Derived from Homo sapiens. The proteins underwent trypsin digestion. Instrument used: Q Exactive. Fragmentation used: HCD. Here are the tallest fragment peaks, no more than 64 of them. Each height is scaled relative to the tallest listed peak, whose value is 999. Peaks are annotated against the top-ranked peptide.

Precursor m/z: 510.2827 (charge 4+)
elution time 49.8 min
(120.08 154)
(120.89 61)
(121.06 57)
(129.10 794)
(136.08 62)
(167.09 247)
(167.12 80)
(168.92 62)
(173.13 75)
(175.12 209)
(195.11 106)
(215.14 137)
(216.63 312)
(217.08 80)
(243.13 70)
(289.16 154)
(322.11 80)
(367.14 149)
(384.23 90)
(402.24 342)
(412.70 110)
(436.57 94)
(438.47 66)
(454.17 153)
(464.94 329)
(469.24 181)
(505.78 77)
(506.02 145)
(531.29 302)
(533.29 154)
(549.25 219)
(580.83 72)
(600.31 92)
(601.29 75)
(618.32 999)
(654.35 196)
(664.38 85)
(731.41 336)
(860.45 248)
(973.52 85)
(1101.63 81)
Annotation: 175.12 is y1, 289.16 is y2, 402.24 is y3, 531.29 is y4, 618.32 is y5, 731.41 is y6, 860.45 is y7, 973.52 is y8, 1101.63 is y9, 367.14 is b3, 454.17 is b4, 412.70 is b7++, 469.24 is b8++, 533.29 is b9++, 654.35 is b11++, 436.57 is b11+++, 600.31 is y5-H2O, 601.29 is y5-NH3, 549.25 is b5-H2O, 580.83 is b10-H2O++, 167.09 is a1, 505.78 is p-H2O++++, 506.02 is p-NH3++++, 215.14 is internal-EI-CO, 217.08 is internal-SE, 243.13 is internal-EI
Putative peptide: (cam)-HGDSLKEIKIEISELNR
Match probability: 55%
Other possibilities: H(cam)GDSLKEIKIEISELNR (prob. 10%); HGD(cam)SLKEIKIEISELNR (prob. 5%); something else (prob. 30%)
Observed mass: 2037.102 Da